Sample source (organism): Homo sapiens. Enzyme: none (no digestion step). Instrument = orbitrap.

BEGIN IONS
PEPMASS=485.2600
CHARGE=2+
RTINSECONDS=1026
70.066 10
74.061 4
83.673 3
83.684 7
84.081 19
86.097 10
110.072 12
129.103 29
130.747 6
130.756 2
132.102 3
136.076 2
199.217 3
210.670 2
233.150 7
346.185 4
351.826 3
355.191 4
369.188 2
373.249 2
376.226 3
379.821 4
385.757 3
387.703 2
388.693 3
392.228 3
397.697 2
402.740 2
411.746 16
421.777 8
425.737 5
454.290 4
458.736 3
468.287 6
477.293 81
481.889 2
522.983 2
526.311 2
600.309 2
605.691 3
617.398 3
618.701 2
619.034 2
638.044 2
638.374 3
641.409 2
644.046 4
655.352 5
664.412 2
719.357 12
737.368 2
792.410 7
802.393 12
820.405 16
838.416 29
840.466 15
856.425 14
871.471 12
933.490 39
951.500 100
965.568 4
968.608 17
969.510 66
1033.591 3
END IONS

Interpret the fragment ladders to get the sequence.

For the precursor at m/z 485.2600 in charge state 2+, the neutral mass is 968.505 Da.

The y ladder begins at 19.018 (water plus a proton) and is read from the C-terminus:
y1 132.102: +113.084 = L/I
y2 233.150: +101.048 = T
y4 526.311: +293.161 = a mass that would fit H + R
y5 655.352: +129.041 = E
y7 840.466: +185.114 = a mass that would fit G + K
From the end of the y ladder to the whole peptide (MH+): 129.05 = E

b ladder as read from the N-terminus, with a proton (1.007) as the base:
b? 600.309: +599.302 = residues not identified by this step
b? 737.368: +137.059 = H
b? 838.416: +101.048 = T
Interval from the last b ion to the full peptide (MH+ less H2O): 113.09 = L/I

Between the cleavages of b 600.309 and y 526.311, by the precursor mass: 156.10 = R

Sequence with mass gaps: E[185.114 Da]ERHTL. Any L could be I.

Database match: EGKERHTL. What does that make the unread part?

185.114 Da is GK, whose residues add up to 185.116.
Whole peptide: calculated 968.504 Da, measured 968.505.

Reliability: 99%
Annotated peaks:
ion	m/z
immonium T	74.061
immonium K-NH3	84.081
immonium L/I	86.097
immonium H	110.072
y1	132.102
y2	233.150
b6++	369.188
y6++	392.228
y4	526.311
b5	600.309
y5	655.352
b6-H2O	719.357
b6	737.368
b7-H2O	820.405
b7	838.416
y7	840.466
precursor	969.510